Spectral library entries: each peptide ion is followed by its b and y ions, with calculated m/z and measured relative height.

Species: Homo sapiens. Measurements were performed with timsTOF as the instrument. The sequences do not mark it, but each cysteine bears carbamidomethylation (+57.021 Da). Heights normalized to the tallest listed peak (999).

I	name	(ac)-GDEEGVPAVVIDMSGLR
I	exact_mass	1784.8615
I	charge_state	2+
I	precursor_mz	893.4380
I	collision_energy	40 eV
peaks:
215.0663, 175 b2
288.2030, 104 y2
344.1089, 184 b3
473.1514, 346 b4
530.1729, 999 b5
563.2970, 257 y5
629.2413, 172 b6
678.3239, 101 y6
726.2941, 239 b7
791.4080, 478 y7
797.3312, 454 b8
890.4764, 628 y8
896.3996, 257 b9
989.5448, 193 y9
995.4680, 184 b10
1060.5819, 236 y10
1108.5521, 267 b11
1157.6348, 435 y11
1256.7031, 156 y12
1313.7246, 153 y13

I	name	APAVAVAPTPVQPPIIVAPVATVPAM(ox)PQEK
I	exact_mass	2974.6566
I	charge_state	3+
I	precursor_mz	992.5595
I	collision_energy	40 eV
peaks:
501.2668, 590 y4
509.3082, 335 b6
580.3453, 657 b7
642.3369, 181 y12++
677.8554, 999 y13++
778.4457, 308 b9
816.3920, 530 y7
915.4604, 295 y8
1016.5081, 255 y9
1087.5452, 154 y10
1102.6255, 362 b12
1199.6783, 282 b13
1283.6664, 322 y12
1283.7192, 288 y25++
1409.8151, 536 b15
1522.8992, 282 b16

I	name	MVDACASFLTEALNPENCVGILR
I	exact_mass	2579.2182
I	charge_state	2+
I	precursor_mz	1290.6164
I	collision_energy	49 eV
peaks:
458.3085, 839 y4
557.3770, 393 y5
735.2800, 617 b7
831.4506, 776 y7
960.4931, 468 y8
1057.5459, 839 y9
1096.4802, 414 b10
1171.5889, 393 y10
1225.5228, 521 b11
1284.6729, 999 y11
1355.7100, 521 y12
1523.6869, 691 b14
1585.8003, 446 y14

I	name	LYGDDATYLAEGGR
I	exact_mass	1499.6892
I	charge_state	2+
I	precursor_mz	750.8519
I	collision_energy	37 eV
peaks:
277.1547, 198 b2
289.1619, 311 y3
334.1761, 332 b3
418.2045, 635 y4
449.2031, 356 b4
489.2416, 595 y5
564.2300, 303 b5
602.3256, 490 y6
635.2672, 493 b6
736.3148, 372 b7
765.3890, 210 y7
866.4366, 465 y8
899.3781, 214 b8
937.4738, 332 y9
1052.5007, 226 y10
1083.4993, 255 b10
1167.5277, 230 y11
1212.5419, 303 b11
1224.5491, 999 y12
1387.6124, 121 y13

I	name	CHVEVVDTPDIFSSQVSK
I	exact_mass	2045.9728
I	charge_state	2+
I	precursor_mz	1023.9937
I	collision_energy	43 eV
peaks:
397.1653, 823 b3
526.2078, 999 b4
548.3038, 471 y5
625.2762, 605 b5
724.3447, 647 b6
782.4043, 331 y7
1107.5681, 295 y10
1152.4990, 485 b10
1422.7111, 443 y13

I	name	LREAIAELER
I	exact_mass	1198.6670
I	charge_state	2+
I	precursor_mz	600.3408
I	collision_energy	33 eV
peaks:
270.1924, 195 b2
304.1616, 390 y2
399.2350, 544 b3
417.2456, 360 y3
470.2722, 207 b4
546.2882, 307 y4
583.3562, 627 b5
617.3253, 952 y5
654.3933, 479 b6
730.4094, 337 y6
783.4359, 438 b7
801.4465, 999 y7
896.5200, 254 b8
930.4891, 248 y8
1025.5626, 491 b9
1086.5902, 242 y9

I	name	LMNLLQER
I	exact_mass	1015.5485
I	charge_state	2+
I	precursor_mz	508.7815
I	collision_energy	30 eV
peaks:
359.1747, 455 b3
432.2201, 165 y3
472.2588, 281 b4
545.3042, 606 y4
585.3429, 214 b5
658.3882, 794 y5
772.4312, 999 y6
903.4717, 268 y7

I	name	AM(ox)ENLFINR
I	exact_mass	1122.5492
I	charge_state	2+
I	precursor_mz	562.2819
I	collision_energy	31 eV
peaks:
289.1619, 967 y2
348.1224, 419 b3
402.2459, 774 y3
462.1653, 806 b4
549.3143, 913 y4
662.3984, 473 y5
776.4413, 730 y6
905.4839, 999 y7